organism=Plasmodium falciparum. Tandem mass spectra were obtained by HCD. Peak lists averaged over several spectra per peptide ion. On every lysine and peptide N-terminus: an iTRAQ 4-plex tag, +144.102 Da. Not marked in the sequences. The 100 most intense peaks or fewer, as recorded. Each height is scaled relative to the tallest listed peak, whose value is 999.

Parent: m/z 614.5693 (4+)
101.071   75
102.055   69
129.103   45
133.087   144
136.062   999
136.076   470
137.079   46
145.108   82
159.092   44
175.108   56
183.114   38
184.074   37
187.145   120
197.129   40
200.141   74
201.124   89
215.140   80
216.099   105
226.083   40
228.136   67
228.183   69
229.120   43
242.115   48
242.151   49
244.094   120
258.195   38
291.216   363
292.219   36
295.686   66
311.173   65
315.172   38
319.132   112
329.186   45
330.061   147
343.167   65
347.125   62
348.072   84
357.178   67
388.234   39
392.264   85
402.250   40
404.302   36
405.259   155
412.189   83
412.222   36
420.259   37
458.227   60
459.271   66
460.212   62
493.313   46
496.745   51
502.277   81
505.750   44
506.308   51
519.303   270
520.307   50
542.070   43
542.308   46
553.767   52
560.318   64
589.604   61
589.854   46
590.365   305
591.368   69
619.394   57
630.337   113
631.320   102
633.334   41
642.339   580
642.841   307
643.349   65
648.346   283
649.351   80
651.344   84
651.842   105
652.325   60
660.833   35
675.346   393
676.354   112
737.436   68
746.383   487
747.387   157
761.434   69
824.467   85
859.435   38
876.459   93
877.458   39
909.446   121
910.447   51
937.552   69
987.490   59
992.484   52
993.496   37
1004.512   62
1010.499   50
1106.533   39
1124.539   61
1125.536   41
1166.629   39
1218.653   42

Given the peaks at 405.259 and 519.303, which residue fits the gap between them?
The peaks are 114.044 apart, matching asparagine (N) with residue mass 114.043.

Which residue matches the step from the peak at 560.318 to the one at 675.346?
The spacing comes out at 115.028. That corresponds to aspartate (D), residue mass 115.027.

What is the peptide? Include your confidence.
ISNTDAYTNITLQDIENNK
Probability: 99%

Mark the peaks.
* 101.071 = Imm-Q
* 102.055 = Imm-E
* 136.076 = Imm-Y
* 137.079 = Imm-Y isotope
* 145.108 = intact tag
* 258.195 = b1
* 291.216 = y1
* 292.219 = y1 isotope
* 311.173 = internal-TNI-H2O
* 329.186 = internal-TNI
* 357.178 = internal-LQD
* 388.234 = y2-NH3
* 405.259 = y2
* 458.227 = internal-TLQD
* 459.271 = b3
* 502.277 = y3-NH3
* 519.303 = y3
* 520.307 = y3 isotope
* 542.308 = b4-H2O
* 560.318 = b4
* 630.337 = y4-H2O
* 631.320 = y4-NH3
* 648.346 = y4
* 649.351 = y4 isotope
* 675.346 = b5
* 676.354 = b5 isotope
* 746.383 = b6
* 747.387 = b6 isotope
* 761.434 = y5
* 859.435 = y6-NH3
* 876.459 = y6
* 877.458 = y6 isotope
* 909.446 = b7
* 910.447 = b7 isotope
* 987.490 = y7-NH3
* 992.484 = b8-H2O
* 993.496 = b8-H2O isotope
* 1004.512 = y7
* 1010.499 = b8
* 1106.533 = b9-H2O
* 1124.539 = b9
* 1125.536 = b9 isotope
* 1218.653 = y9

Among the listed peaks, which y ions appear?
y1, y2, y3, y4, y5, y6, y7 and y9.